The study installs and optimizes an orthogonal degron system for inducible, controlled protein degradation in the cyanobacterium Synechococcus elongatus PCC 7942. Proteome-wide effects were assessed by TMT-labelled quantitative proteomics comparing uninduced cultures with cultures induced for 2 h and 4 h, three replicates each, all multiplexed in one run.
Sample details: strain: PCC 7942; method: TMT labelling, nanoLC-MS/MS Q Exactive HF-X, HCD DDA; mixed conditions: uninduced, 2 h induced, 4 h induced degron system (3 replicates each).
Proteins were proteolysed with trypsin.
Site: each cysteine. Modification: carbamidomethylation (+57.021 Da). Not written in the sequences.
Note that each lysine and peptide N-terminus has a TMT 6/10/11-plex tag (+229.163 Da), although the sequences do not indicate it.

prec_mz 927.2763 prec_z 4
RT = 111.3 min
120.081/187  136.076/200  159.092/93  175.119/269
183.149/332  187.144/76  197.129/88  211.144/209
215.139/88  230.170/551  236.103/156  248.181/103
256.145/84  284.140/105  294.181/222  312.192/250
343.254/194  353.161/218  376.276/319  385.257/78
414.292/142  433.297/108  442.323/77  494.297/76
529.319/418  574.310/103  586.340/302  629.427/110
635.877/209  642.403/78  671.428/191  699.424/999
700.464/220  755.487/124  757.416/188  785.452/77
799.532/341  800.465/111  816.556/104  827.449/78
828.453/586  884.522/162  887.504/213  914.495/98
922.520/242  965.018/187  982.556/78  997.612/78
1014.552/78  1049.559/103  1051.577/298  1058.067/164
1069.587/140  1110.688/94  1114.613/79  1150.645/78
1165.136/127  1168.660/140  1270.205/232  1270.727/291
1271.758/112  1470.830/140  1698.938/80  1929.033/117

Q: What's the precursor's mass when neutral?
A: 3705.076 Da = 4 × (m/z − 1.00728).

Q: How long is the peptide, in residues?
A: A total of 30 residues.

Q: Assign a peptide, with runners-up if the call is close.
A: LANGLPWSVPITLSVTEEVAEPLKEGGWVR, 0.98

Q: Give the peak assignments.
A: y1 +R 175.119 | y5 574.310 | y9++ 635.877 | y11 +AE 1470.830 | y12++ +V 785.452 | y13 +E 1698.938 | y14++ +E 914.495 | y15 +T 1929.033 | y15++ 965.018 | y16++ +V 1014.552 | y17++ +S 1058.067 | y18++ +L 1114.613 | y19++ +T 1165.136 | y21++ +PI 1270.205 | b1 +L 343.254 | b2 +A 414.292 | y17-NH3++ 1049.559 | b8-NH3 1051.577 | b9-NH3 1150.645 | internal PIT-H2O 294.181 | internal PIT 312.192 | imm W 159.092 | whole tag 230.170

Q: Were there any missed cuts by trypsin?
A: 1, located after K24.

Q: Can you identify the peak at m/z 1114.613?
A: The peak at m/z 1114.613 belongs to y18++, i.e. the last 18 residues (LSVTEEVAEPLKEGGWVR), charge 2+.

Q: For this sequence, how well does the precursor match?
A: Against the calculated m/z of 927.2710, the error is +5.8 ppm.